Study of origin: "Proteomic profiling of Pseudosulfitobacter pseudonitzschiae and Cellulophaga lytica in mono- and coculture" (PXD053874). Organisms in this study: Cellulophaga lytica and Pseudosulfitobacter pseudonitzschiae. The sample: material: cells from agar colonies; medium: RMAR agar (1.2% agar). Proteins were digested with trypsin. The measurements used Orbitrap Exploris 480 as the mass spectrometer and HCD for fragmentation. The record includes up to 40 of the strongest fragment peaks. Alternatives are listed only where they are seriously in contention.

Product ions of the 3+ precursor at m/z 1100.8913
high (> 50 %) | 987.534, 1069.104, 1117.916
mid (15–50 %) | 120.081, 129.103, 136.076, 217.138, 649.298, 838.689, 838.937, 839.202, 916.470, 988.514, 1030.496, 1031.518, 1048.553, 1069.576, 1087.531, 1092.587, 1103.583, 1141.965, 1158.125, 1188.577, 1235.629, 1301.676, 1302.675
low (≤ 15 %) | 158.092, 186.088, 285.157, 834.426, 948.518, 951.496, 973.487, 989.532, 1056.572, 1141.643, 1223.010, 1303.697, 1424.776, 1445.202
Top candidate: YYELAVDVAKSIAEAGYGVITGGGPGIMEAGNK
ID confidence: highly likely
Other possibilities: none found
Molecular formula: C147H230N36O48S; Monoisotopic mass: 3299.6384 Da; Matched intensity: 28%; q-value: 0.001; Species: Cellulophaga lytica; Residues whose order the peaks leave open: Y1-S11, I12-V19, P25-I27, M28-K33
Fragment annotation: 649.30 is y_6, 916.47 is y_9, 973.49 is y_10, 1030.50 is y_11, 1087.53 is y_12, 1188.58 is y_13, 1301.68 is y_14, 1031.52 is y_22²⁺, 129.10 is y_1-H2O, 1048.55 is b_20-NH3²⁺, 136.08 is Y immonium, 1302.68 is y_14 iso1